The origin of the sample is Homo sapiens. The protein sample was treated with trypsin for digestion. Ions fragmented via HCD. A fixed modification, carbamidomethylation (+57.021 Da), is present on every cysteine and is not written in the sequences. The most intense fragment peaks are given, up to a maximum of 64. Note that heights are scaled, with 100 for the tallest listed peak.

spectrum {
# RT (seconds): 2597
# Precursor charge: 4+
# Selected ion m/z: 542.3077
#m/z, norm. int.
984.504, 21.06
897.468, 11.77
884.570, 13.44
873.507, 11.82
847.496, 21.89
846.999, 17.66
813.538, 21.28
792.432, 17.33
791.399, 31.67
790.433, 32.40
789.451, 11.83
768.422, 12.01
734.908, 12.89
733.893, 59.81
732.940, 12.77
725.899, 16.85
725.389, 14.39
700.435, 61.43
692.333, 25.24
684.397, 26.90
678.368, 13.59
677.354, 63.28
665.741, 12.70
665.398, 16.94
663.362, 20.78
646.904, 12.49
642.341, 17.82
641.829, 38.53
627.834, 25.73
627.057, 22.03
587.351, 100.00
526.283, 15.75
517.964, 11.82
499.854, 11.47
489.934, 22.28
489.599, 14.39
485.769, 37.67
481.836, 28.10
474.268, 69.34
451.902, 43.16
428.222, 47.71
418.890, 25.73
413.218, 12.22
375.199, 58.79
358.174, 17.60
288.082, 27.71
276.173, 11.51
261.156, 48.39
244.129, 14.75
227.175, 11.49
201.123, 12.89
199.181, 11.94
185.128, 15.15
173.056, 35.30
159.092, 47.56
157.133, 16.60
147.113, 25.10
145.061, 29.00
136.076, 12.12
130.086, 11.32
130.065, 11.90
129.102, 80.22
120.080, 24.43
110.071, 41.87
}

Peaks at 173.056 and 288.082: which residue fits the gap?
Gap: 115.026 | Match: aspartate (D) | Residue mass: 115.027

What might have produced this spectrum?
DGDFKNLKNLHALILVNNK
Reliability: very high

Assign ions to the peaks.
imm(H) 110.071, imm(F) 120.080, y1-H2O 129.102, y1-NH3 130.086, a2 145.061, y1 147.113, int AL-CO 157.133, b2 173.056, int AL 185.128, int LI-CO 199.181, int LI 227.175, y2-NH3 244.129, y2 261.156, int FK 276.173, b3 288.082, y3-NH3 358.174, y3 375.199, b11+++ 428.222, b12+++ 451.902, y4 474.268, b13+++ 489.599, b13+++ isotope 489.934, y5 587.351, b11++ 641.829, y17+++ 665.398, b12++ 677.354, y18+++ 684.397, y6 700.435, b13-NH3++ 725.389, b13++ 733.893, b14++ 790.433

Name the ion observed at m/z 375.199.
That's y3 at m/z 375.199, in other words the last 3 residues (NNK), charge 1+.

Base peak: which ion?
That's y5 at m/z 587.351, in other words the last 5 residues (LVNNK), charge 1+.